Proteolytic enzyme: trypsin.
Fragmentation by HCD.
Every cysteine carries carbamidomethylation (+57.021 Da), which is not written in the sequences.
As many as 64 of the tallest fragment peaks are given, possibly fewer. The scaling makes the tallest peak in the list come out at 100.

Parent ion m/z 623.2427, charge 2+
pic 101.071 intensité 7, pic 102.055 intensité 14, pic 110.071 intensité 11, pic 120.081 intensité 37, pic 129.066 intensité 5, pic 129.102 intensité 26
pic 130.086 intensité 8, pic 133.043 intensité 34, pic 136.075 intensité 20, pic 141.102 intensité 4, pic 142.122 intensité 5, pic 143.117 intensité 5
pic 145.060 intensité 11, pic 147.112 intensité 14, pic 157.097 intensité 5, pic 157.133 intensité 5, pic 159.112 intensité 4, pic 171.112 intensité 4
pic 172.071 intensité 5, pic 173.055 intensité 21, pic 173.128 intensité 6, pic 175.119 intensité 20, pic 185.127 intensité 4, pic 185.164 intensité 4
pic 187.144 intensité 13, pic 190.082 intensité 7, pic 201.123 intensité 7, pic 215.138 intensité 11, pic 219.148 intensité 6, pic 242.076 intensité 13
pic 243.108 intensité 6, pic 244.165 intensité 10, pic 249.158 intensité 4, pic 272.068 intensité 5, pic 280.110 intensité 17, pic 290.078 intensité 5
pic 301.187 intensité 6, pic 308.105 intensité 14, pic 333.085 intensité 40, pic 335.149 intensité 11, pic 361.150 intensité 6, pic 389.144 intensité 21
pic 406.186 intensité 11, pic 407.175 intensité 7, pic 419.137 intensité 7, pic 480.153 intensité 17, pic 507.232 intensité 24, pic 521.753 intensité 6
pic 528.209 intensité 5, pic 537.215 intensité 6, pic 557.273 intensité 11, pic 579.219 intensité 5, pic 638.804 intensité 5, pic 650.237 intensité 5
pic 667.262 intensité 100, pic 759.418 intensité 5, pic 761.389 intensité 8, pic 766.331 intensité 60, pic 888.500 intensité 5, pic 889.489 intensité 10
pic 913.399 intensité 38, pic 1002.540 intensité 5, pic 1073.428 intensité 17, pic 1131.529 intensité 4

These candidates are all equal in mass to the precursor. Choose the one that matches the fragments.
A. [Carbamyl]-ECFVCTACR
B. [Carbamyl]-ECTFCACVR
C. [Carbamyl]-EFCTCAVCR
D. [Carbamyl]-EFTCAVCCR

Choose A, [Carbamyl]-ECFVCTACR. In terms of matched b and y ions, the counts are 13 for A, 6 for B, 7 for C and 5 for D.

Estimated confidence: confident
Interpreted peaks: 175.119 y1, 335.149 y2, 406.186 y3, 507.232 y4, 667.262 y5, 766.331 y6, 913.399 y7, 1073.428 y8, 537.215 y8^2, 173.055 b1, 333.085 b2, 480.153 b3, 579.219 b4, 650.237 y5-17, 528.209 y8-18^2, 145.060 a1, 280.110 int CF-28, 308.105 int CF, 407.175 int CFV, 102.055 imm E, 120.081 imm F, 133.043 imm C(cam)